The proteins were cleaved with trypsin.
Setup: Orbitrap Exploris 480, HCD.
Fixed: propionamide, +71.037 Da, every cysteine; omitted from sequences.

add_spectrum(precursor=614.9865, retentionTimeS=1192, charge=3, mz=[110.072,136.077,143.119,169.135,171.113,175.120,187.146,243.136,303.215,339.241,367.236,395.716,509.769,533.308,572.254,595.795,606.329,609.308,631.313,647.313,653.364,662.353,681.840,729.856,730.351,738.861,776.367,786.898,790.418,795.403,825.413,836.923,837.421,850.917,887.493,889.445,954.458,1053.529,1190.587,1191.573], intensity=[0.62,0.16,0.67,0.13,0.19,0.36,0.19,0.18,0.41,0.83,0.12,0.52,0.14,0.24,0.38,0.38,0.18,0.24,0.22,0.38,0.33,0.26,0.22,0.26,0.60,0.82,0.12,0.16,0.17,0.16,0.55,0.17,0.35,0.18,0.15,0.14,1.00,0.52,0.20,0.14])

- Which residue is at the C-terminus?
  R = arginine.

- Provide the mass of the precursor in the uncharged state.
  Neutral mass = 3 × (m/z − 1.00728) = 1841.938 Da.

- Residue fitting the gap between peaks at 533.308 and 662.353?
  The gap comes to 129.045. The residue that fits is glutamate (E), residue mass 129.043.

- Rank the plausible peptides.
  GIT[-18.0106]INTAHVEYETEKR, probability 90%

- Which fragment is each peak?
  y1: 175.12
y2: 303.22
y4: 533.31
y5: 662.35
y6: 825.41
y7: 954.46
y8: 1053.53
y9: 1190.59
y9(2+): 595.80
y10(2+): 631.31
y11(2+): 681.84
y12(2+): 738.86
y13(2+): 795.40
y14(2+): 836.92
b2: 171.11
b4: 367.24
b7: 653.36
b8: 790.42
b8(2+): 395.72
b10(2+): 509.77
y12-H2O(2+): 729.86
y12-NH3(2+): 730.35
b12-NH3(2+): 647.31
a2: 143.12
a4: 339.24
p-NH3(3+): 609.31
imm H: 110.07
imm Y: 136.08

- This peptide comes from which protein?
  Elongation factor Tu (tuf, A0A1M6M036, Desulfofundulus thermosubterraneus), residues 60 to 75.

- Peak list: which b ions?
  b2, b4, b7, b8 and b10.

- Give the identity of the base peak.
  The signal at m/z 954.458 is annotated y7: the last 7 residues (EYETEKR), charge 1+.